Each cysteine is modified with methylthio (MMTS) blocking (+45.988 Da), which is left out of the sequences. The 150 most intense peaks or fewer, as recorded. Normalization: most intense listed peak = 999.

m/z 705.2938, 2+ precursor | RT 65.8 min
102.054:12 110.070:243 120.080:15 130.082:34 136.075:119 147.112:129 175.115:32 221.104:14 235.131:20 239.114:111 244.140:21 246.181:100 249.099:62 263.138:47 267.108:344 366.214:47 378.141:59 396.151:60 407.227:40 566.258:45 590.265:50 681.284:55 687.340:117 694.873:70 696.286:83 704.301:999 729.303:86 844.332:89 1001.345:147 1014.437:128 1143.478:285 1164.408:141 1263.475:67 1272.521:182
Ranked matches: {"HEQ[Deamidated]GIDCGGGYVK": "very strong"}
Modified residues: deamidation on Q3 | Chemical formula: C58H88N16O21S2 | Precursor error: -1.5 ppm | Intensity explained: 64% | Bond coverage: 8 of 12 | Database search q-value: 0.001 | Source protein: Calreticulin (crt, Q0VJ74) | Protein positions: 96-108 | Protein's organism: Heligmosomoides polygyrus | Measured neutral mass: 1408.573 Da | Order not fixed by the main ion series: G4-I5, C7-G10
Ion assignments: E immonium (102.054), H immonium (110.070), Y immonium (136.075), y1 (147.112), a2 (239.114), y2 (246.181), b2-H2O (249.099), int YV (263.138), b2 (267.108), b3-H2O (378.141), b3 (396.151), b5 (566.258), b6 (681.284), p-H2O²⁺ (696.286), y7 (729.303), y8 (844.332), b10 (1001.345), y10 (1014.437), y11 (1143.478), b11 (1164.408), b12 (1263.475), y12 (1272.521)

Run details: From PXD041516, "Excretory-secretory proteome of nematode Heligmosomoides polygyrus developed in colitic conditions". The sample analysed here came from Heligmosomoides polygyrus bakeri. Recorded for this sample: material: excretory-secretory products; time: L4 stage (6 days post infection). The digesting enzyme was trypsin. Tandem mass spectra were obtained on LTQ Orbitrap Elite.